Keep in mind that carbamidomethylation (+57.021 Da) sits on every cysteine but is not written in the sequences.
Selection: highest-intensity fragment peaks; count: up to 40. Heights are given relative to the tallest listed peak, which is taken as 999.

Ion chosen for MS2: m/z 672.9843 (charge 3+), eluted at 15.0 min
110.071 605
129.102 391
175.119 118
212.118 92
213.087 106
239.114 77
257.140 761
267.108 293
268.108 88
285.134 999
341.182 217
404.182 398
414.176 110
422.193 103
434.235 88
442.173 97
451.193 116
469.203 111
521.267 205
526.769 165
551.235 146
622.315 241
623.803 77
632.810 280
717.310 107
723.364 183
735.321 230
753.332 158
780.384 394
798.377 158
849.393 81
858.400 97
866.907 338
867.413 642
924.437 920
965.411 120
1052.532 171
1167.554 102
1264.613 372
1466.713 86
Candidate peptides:
- HFHETTPN[Deamidated]KGSGTTSGTTR [0.99]
Elemental formula: C83H129N27O32 | Calculated mass: 2015.9297 Da | Mass error: +0.7 ppm | Share of listed intensity explained: 90% | Bond coverage: 14 of 18 | Observed mass: 2015.931 Da | Order not shown by the fragments: H1-F2, G16-T18
Fragment ions: 175.12 (y1), 434.24 (y4), 521.27 (y5), 622.32 (y6), 723.36 (y7), 780.38 (y8), 867.41 (y9), 924.44 (y10), 1052.53 (y11), 526.77 (y11++), 1167.55 (y12), 1264.61 (y13), 632.81 (y13++), 1466.71 (y15), 798.38 (y16++), 866.91 (y17++), 285.13 (b2), 422.19 (b3), 551.24 (b4), 753.33 (b6), 965.41 (b8), 623.80 (y13-H2O++), 858.40 (y17-NH3++), 404.18 (b3-H2O), 735.32 (b6-H2O), 257.14 (a2), 213.09 (internal PN[Deamidated]), 239.11 (internal HE-CO), 267.11 (internal HE), 341.18 (internal PN[Deamidated]K), 414.18 (internal FHE), 469.20 (internal HETT), 110.07 (imm(H))

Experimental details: The analysed material came from Homo sapiens. Experimental condition: clinical group: histologically normal; time: adult; material: urinary bladder; extract: basic reversed-phase peptide fractionation; method: basic reversed-phase fractionation, LTQ Orbitrap Elite; fraction: 21. For digestion, trypsin was used. Fragmentation | HCD.